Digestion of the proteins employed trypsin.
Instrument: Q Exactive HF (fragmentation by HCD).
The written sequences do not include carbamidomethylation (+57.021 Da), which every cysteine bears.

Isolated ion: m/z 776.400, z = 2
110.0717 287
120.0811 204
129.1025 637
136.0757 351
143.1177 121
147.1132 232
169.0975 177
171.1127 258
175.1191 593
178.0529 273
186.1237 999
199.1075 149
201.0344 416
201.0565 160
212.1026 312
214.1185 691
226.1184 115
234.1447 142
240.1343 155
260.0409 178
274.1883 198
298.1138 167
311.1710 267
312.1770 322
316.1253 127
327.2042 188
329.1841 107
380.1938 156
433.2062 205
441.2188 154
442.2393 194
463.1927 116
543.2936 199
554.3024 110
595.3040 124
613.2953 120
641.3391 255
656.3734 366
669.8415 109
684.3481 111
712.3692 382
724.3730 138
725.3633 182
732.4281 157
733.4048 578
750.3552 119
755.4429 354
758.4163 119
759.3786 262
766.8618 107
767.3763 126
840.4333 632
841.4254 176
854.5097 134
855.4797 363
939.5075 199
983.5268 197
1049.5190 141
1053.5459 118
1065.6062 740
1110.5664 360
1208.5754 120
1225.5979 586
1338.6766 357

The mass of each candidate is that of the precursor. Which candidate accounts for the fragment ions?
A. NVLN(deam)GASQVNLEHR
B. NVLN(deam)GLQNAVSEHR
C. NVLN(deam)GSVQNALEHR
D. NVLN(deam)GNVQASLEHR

D, which is NVLN(deam)GNVQASLEHR. Count of matched b and y ions: 12 for A, 11 for B, 12 for C and 16 for D.

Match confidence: 99%
Peak annotations: 175.1191 is y(1), 312.1770 is y(2), 441.2188 is y(3), 554.3024 is y(4), 641.3391 is y(5), 939.5075 is y(8), 1053.5459 is y(9), 1110.5664 is y(10), 1225.5979 is y(11), 1338.6766 is y(12), 669.8415 is y(12)^2, 214.1185 is b(2), 327.2042 is b(3), 613.2953 is b(6), 712.3692 is b(7), 840.4333 is b(8), 1208.5754 is y(11)-17, 186.1237 is a(2), 380.1938 is int(LEH), 110.0717 is Imm-H